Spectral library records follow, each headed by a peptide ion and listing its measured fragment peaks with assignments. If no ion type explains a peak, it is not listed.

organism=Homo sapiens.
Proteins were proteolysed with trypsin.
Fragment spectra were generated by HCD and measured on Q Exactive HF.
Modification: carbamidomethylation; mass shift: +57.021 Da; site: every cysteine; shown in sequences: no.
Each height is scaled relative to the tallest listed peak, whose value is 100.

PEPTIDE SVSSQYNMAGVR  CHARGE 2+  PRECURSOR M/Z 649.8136
101.07,20 [Imm-Q]
136.08,100 [Imm-Y]
147.08,6 [int SS-CO]
157.06,4 [int SS-H2O]
159.11,95 [a2]
169.10,4 [b2-H2O]
175.07,7 [int SS]
175.12,38 [y1]
187.11,42 [b2]
216.10,8 [int SQ]
256.13,5 [b3-H2O]
274.14,9 [b3]
274.19,6 [y2]
285.12,5 [int SSQ-H2O]
303.13,6 [int SSQ]
331.21,13 [y3]
343.16,4 [b4-H2O]
402.25,25 [y4]
504.24,4 [y9-H2O 2+]
533.29,9 [y5]
647.33,25 [y6]
810.39,39 [y7]
921.43,5 [y8-NH3]
938.45,12 [y8]
1025.49,14 [y9]
1112.52,39 [y10]
Certainty: very strong

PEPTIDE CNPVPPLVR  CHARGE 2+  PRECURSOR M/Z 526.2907
133.04,21 [a1]
175.12,21 [y1]
258.05,23 [b2-NH3]
275.08,50 [b2]
291.19,41 [y5 2+]
294.18,25 [int PVP]
355.11,9 [b3-NH3]
372.13,12 [b3]
484.32,7 [y4]
564.35,11 [y5-NH3]
581.38,100 [y5]
680.45,11 [y6]
777.50,89 [y7]
Certainty: very strong